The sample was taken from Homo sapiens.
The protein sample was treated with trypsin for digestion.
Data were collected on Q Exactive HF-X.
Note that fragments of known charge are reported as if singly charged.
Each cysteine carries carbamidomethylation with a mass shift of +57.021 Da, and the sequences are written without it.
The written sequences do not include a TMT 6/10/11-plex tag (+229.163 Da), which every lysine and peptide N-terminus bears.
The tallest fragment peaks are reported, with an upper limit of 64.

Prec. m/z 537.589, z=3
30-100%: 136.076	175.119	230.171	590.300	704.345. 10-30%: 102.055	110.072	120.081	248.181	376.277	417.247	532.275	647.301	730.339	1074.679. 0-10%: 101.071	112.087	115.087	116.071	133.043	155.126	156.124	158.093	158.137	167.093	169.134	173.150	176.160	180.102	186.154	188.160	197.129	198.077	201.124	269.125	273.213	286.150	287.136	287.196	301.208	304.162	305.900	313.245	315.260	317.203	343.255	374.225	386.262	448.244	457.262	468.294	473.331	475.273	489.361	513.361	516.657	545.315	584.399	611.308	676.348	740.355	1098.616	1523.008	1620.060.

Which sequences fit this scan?
GSTDNLM[Oxidation]DDIER
ID confidence: firm, 99%

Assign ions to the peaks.
E immonium 102.055
R-NH3 immonium 112.087
y1-NH3 158.093
y1 175.119
cleaved tag 230.171
y2-H2O 286.150
y2-NH3 287.136
y2 304.162
b2 374.225
y3 417.247
b3-H2O 457.262
b3 475.273
y4 532.275
b4 590.300
y5 647.301
a5 676.348
b5 704.345
y6-CH4SO 730.339

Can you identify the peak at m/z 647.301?
It is y5 at m/z 647.301: the last 5 residues (DDIER), charge 1+.

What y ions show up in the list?
y1, y2, y3, y4 and y5.

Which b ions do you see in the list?
b2, b3, b4 and b5.

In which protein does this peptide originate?
T-complex protein 1 subunit theta (CCT8, P50990), residues 379 to 390.